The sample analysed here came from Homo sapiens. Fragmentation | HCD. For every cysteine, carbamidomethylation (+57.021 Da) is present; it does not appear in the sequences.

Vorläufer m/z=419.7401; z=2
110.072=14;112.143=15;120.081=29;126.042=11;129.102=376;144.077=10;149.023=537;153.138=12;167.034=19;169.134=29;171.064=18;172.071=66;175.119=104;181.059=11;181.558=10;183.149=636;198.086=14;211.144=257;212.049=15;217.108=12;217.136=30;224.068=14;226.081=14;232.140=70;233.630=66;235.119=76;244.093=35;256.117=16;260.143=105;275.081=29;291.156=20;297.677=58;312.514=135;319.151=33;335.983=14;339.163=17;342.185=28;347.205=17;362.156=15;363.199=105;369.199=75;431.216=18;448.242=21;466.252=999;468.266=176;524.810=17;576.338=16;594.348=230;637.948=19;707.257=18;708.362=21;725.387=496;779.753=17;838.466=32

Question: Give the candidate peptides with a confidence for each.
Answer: IMKPHGR
Conf.: firm, 99%
Other candidates: none

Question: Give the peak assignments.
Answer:
175.119 → y1
232.140 → y2
369.199 → y3
466.252 → y4
233.630 → y4 2+
594.348 → y5
297.677 → y5 2+
725.387 → y6
363.199 → y6 2+
448.242 → y4-H2O
708.362 → y6-NH3
217.136 → a2
235.119 → int PH
260.143 → int MK
110.072 → imm(H)